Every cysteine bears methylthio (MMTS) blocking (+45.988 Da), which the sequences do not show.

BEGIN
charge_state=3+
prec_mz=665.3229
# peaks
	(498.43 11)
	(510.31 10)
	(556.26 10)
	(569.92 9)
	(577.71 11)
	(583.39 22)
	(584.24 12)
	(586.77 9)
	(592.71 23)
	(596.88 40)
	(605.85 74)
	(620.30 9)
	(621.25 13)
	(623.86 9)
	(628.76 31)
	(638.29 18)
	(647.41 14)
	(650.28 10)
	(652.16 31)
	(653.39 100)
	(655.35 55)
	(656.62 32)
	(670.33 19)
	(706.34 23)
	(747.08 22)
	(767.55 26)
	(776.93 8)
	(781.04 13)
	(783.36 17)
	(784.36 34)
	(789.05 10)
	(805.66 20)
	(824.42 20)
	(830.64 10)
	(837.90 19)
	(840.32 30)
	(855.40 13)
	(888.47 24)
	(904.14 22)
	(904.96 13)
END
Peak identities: 605.85 [y(12)++]; 655.35 [b(6)+]; 784.36 [b(7)+]; 840.32 [y(8)+]; 706.34 [b(14)++]; 583.39 [y(5)+]; 824.42 [b(16)++ or y(16)-H2O++]; 670.33 [y(6)+ or y(13)++]; 638.29 [b(6)-NH3+]; 783.36 [y(7)+]; 781.04 [b(15)++]; 577.71 [b(11)++]; 556.26 [b(5)+]; 776.93 [y(15)++]
Top candidate: VTQLNVEPDGTGLSCSLSK, probability 90%
Chemical formula: C82H140N22O31S2
Precursor mass error: -1.4 ppm
Observed mass: 1992.947 Da
Stretches of unproven order: V1-L4, P8-T11, L13-S14, S16-K19

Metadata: The sample was obtained from Bemisia tabaci. Sample conditions: material: whole adult insects; medium: cotton seedlings. The peptides result from digestion with trypsin. Instrument used: LTQ Orbitrap Velos. Low-resolution MS/MS; allow 0.5 m/z on fragment masses.